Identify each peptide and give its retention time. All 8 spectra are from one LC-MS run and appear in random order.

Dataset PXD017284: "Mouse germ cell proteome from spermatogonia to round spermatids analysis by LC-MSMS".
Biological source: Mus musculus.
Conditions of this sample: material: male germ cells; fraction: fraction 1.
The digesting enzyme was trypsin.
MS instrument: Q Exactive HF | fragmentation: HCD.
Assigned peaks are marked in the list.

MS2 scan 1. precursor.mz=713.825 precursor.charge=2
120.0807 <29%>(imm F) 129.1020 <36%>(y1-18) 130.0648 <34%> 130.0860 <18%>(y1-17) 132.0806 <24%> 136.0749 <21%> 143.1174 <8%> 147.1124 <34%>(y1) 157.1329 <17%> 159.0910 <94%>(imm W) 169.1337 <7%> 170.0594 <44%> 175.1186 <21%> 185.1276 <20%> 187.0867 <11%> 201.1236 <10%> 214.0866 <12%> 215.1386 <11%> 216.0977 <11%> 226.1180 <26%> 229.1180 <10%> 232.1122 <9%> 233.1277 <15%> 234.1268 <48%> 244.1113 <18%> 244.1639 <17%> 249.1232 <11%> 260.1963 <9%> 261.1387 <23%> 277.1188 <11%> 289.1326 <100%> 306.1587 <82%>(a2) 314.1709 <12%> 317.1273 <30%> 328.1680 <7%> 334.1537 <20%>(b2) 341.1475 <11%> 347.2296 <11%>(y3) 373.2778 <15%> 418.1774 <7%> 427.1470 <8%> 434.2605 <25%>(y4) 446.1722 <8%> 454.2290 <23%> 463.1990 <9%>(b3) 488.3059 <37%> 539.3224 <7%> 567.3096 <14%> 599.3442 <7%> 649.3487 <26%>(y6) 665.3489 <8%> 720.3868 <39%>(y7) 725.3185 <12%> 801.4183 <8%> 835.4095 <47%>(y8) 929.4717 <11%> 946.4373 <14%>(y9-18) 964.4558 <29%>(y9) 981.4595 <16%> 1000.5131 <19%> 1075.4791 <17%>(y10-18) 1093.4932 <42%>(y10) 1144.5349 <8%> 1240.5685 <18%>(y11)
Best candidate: WFEEN[+0.9840]ASQSTVK (very strong, 99%)
Recorded at 42.7 min

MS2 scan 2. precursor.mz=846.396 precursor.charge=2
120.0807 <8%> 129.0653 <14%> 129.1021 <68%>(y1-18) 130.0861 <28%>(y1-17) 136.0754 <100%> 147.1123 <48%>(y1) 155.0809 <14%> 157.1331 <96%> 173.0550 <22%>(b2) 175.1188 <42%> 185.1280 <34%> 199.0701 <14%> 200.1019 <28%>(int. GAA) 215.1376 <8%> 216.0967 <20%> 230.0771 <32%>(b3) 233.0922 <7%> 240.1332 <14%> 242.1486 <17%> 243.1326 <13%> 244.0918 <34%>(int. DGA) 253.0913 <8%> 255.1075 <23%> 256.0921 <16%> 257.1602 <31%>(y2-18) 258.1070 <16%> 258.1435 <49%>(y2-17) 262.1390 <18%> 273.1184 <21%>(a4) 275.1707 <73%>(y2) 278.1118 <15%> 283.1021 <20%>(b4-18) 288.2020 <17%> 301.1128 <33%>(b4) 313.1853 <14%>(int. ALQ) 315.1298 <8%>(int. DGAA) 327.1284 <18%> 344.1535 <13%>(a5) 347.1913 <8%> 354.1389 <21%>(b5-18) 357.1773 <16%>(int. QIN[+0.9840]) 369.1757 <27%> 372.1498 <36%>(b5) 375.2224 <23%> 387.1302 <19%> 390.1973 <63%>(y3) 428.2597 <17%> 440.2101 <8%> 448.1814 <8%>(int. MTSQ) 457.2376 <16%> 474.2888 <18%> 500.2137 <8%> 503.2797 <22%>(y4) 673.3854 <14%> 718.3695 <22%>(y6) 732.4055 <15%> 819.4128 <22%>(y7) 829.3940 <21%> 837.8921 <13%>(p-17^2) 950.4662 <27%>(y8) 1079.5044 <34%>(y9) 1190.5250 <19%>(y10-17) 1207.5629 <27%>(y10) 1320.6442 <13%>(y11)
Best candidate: GDGAALQEMTSQIN[+0.9840]QK (very strong, 99%)
Recorded at 50.3 min

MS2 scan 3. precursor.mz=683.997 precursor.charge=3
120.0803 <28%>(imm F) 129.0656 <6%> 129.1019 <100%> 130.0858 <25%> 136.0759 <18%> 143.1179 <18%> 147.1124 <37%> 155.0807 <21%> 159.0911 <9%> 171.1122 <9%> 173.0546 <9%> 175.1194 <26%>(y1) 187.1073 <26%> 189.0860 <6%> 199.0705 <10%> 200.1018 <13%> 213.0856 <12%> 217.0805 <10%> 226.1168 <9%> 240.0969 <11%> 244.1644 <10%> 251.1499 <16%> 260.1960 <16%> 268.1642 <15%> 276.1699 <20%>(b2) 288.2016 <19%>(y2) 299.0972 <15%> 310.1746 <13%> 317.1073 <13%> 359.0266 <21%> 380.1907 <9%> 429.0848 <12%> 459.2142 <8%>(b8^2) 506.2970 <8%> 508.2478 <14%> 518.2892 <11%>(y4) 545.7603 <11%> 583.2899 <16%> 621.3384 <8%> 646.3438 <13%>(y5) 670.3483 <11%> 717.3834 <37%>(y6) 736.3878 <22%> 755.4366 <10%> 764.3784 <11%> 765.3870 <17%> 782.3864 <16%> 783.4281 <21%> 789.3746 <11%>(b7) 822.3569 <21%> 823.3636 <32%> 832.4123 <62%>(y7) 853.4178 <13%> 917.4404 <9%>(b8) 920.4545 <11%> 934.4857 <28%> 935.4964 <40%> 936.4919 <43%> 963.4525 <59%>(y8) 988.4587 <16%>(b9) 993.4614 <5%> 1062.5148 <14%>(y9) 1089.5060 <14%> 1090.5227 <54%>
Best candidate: FKTPEDAQAVMN[+0.9840]AQTEIR (very strong, 99%)
Recorded at 47.7 min

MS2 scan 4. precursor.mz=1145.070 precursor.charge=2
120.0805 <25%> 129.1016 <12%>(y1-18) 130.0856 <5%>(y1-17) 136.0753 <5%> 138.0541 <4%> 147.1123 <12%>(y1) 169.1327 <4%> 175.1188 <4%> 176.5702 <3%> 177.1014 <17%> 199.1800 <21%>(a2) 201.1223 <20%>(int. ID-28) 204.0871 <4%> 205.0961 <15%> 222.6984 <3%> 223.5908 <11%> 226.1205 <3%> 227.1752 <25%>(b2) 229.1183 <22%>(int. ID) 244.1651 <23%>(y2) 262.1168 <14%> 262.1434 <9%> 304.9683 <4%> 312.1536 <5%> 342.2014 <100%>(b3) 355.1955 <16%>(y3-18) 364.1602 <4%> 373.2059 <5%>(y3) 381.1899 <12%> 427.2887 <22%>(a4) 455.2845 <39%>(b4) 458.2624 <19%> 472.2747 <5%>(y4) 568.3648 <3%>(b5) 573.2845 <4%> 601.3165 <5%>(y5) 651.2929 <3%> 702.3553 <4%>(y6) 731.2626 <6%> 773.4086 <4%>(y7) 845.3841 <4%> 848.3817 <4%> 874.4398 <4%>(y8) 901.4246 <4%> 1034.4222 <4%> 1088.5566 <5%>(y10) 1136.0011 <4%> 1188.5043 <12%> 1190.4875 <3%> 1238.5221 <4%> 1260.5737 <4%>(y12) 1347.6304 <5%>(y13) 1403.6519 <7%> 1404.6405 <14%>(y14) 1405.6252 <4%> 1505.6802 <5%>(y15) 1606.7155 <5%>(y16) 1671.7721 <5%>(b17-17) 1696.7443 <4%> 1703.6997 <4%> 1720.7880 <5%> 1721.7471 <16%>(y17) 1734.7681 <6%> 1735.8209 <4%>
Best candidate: IIDIIDTTGSGDVN[+0.9840]TATEVEPK (strong, 95%)
Recorded at 66.9 min

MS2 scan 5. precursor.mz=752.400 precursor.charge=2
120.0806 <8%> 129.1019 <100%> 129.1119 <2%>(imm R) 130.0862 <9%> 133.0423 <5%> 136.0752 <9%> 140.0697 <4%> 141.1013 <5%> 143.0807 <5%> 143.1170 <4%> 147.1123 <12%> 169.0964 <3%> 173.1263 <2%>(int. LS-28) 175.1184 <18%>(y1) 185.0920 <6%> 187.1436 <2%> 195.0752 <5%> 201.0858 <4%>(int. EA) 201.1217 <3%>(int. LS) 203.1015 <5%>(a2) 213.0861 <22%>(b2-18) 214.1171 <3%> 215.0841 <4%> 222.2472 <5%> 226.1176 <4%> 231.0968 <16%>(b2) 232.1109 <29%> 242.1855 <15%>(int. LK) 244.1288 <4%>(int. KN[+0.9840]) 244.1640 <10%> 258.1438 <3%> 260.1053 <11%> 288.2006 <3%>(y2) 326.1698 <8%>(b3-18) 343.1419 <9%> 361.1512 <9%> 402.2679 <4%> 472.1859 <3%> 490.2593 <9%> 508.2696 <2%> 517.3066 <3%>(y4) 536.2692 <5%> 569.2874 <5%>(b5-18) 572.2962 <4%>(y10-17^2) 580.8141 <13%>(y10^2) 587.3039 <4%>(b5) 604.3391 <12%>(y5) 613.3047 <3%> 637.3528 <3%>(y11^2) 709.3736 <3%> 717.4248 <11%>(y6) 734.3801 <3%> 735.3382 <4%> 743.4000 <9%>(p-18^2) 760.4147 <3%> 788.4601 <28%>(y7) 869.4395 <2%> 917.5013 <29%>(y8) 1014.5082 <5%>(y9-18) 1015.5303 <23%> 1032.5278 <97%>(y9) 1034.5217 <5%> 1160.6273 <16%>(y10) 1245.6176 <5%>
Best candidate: ETLKN[+0.9840]EALSTQLR (very strong, 99%)
Recorded at 36.8 min

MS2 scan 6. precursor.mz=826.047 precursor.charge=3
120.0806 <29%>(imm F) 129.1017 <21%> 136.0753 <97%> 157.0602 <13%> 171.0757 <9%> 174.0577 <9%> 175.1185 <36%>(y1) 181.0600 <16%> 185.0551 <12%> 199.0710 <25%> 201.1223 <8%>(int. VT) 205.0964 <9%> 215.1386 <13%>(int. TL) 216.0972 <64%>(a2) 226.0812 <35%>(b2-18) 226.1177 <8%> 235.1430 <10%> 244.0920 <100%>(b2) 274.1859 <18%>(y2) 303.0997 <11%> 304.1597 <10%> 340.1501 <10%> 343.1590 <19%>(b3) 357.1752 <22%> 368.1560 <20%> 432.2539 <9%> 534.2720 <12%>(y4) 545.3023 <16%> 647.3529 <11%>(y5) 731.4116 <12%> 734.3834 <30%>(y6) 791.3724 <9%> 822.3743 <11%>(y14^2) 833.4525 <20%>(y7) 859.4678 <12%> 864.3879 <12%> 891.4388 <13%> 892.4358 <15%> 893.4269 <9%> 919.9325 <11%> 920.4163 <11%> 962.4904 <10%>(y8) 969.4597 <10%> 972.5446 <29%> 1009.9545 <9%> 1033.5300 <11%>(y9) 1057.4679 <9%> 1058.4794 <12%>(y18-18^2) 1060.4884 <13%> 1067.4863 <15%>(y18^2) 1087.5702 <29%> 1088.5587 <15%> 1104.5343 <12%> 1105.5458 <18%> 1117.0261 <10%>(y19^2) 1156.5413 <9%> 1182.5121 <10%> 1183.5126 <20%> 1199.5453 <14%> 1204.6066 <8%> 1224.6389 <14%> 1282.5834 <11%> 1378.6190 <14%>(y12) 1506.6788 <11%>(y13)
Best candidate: NEVTLEFHQN[+0.9840]DDAEVSLMEVR (strong, 95%)
Recorded at 73.3 min

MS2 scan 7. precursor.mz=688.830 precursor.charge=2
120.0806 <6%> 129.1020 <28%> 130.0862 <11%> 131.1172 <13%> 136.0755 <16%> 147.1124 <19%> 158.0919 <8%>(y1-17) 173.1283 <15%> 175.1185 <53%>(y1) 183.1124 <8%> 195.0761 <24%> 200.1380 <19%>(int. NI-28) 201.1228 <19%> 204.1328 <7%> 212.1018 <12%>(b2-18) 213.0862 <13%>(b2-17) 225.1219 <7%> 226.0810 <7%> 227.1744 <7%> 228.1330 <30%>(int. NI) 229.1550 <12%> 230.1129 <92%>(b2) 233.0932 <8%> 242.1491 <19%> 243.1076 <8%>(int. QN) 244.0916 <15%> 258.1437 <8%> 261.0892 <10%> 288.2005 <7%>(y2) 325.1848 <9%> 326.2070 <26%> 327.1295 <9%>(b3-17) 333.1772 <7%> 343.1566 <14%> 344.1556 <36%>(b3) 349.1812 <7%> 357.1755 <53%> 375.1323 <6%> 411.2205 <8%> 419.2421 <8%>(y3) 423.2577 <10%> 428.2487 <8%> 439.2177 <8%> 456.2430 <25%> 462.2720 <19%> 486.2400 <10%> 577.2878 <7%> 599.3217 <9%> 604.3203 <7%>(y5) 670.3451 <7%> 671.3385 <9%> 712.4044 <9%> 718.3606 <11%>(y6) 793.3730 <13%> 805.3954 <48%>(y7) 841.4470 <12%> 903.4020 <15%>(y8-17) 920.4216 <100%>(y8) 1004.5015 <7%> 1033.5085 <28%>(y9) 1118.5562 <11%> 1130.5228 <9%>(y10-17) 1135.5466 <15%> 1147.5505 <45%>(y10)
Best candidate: TQNIN[+0.9840]SNANMLR (very strong, 99%)
Recorded at 33.4 min

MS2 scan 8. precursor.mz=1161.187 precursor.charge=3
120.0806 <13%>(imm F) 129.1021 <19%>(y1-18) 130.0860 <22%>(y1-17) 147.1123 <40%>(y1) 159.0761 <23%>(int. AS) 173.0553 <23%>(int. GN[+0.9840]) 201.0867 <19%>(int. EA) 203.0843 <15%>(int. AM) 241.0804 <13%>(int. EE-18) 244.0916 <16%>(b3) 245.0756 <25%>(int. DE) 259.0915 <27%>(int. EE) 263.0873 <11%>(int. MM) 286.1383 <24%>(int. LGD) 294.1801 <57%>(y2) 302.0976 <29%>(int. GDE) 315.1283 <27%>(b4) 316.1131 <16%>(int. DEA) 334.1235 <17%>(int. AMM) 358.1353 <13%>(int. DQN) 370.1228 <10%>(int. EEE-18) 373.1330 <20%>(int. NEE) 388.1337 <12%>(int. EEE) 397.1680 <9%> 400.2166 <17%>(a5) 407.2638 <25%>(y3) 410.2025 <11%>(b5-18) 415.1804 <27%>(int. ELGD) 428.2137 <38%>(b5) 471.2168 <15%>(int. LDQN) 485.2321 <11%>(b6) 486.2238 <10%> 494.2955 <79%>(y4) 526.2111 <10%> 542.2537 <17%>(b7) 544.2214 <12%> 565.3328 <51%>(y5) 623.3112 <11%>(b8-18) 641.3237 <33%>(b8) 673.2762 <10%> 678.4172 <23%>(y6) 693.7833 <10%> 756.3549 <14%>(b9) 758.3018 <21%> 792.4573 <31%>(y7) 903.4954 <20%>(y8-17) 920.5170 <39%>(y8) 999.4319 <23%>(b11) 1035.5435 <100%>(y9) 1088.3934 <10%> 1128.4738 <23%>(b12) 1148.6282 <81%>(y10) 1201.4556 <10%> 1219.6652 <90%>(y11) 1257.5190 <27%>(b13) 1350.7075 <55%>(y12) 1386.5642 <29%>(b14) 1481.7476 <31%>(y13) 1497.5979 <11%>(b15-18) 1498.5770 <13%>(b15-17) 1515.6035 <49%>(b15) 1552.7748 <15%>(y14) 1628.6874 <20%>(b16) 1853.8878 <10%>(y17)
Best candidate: AGN[+0.9840]ALGGVDNEEEEELGDEAMMALDQNLASLFK (strong, 95%)
Recorded at 86.4 min